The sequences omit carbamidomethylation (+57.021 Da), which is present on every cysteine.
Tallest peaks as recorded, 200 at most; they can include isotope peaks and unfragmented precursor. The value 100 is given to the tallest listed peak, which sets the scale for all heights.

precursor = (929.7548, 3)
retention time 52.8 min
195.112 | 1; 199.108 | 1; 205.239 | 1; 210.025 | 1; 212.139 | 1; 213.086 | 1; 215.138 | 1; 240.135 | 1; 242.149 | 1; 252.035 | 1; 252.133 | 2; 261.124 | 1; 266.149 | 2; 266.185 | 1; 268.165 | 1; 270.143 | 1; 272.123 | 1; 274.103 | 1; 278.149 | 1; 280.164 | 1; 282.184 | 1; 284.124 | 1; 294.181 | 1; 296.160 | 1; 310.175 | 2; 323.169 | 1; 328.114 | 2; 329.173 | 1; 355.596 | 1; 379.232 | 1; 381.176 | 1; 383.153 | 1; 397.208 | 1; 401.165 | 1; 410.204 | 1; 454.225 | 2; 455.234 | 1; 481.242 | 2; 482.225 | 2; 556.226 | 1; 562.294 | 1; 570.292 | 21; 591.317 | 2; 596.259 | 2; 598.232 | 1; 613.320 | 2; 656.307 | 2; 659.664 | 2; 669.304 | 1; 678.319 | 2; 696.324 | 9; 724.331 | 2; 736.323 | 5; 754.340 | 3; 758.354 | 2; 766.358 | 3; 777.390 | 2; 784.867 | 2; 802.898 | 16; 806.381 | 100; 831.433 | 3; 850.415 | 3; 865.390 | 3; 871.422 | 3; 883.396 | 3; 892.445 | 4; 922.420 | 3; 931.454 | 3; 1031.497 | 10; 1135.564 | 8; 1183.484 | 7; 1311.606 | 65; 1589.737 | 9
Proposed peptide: EGVDVIYSCCPPVPDDIDSVPYYK
Assignment confidence: probable, 90%
Formula: C124H183N27O42S2
Calculated monoisotopic mass: 2786.2455 Da
Error: -1.1 ppm
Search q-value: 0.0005
Precursor neutral mass: 2786.243 Da
Residues the ladder does not order: E1-D4, V5-I6, Y7-C10, P11-V13, P14-I17, D18-V20, P21-Y22, Y23-K24
Fragment matches:
- 310.175: y2
- 570.292: y4
- 871.422: y7
- 1311.606: y11
- 656.307: y11²⁺
- 802.898: y14²⁺
- 401.165: b4
- 613.320: b6
- 1183.484: b10
- 383.153: b4-H2O
- 482.225: b5-H2O
- 272.123: internal-GVD
- 294.181: internal-PPV
- 328.114: internal-PDD
- 556.226: internal-PDDID

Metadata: The peptides result from digestion with trypsin. Instrument | Q Exactive.